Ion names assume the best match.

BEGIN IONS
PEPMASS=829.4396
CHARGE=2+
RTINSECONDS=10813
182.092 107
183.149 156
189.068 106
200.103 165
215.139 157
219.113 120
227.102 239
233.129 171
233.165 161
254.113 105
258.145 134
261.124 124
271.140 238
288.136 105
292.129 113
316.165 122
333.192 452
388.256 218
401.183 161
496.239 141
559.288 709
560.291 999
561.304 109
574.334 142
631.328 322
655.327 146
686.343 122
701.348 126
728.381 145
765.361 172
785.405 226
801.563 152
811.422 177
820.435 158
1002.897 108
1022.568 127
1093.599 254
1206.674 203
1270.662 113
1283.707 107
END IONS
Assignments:
mz,ion
388.256,y4
574.334,y5 +W
1022.568,y9
1093.599,y10 +A
200.103,b2 +QA
271.140,b3 +A
182.092,b2-H2O
254.113,b3-NH3
401.183,b4-NH3
820.435,p-H2O++
Ranking:
- QAAFFASTFLWGAIK	fairly high
Mods: none
Cleavages seen: 6 of 14
Stretches of unproven order: Q1-A2, S7-L10, G12-K15

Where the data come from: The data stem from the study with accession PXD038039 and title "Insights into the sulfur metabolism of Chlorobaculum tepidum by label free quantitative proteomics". organism=Chlorobaculum tepidum TLS. Recorded for this sample: material: whole cell lysate; time: 40 hours post incubation. Protease for the digest: trypsin. Fragment ions were generated by HCD.